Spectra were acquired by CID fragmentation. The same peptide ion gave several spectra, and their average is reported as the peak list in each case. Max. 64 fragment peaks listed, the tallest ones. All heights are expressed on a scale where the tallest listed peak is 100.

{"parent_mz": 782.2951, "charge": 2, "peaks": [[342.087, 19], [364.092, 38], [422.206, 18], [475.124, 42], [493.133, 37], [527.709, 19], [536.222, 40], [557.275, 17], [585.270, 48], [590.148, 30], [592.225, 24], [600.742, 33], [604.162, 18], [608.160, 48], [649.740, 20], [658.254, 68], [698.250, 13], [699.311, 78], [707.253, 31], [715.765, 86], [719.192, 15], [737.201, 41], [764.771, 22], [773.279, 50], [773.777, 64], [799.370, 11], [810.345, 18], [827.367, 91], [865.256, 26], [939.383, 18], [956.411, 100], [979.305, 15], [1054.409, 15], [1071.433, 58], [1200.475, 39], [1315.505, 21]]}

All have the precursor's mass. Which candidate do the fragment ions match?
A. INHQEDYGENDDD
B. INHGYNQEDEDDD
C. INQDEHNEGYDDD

INHGYNQEDEDDD, listed as B. Looking at matched b and y ions, we get 6 for A, 18 for B and 6 for C.

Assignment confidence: 99%
Ion assignments:
y3 364.09
y4 493.13
y5 608.16
y6 737.20
y7 865.26
y8 979.31
b4 422.21
b5 585.27
b6 699.31
b7 827.37
b8 956.41
b9 1071.43
b9²⁺ 536.22
b10 1200.48
b10²⁺ 600.74
b11 1315.51
b11²⁺ 658.25
b12²⁺ 715.77
y4-H2O 475.12
y5-H2O 590.15
y6-H2O 719.19
b7-NH3 810.35
b8-NH3 939.38
b9-NH3 1054.41
b9-NH3²⁺ 527.71
b10-NH3²⁺ 592.23
b11-NH3²⁺ 649.74
b12-NH3²⁺ 707.25
a5 557.28
a7 799.37
prec-H2O²⁺ 773.28
prec-NH3²⁺ 773.78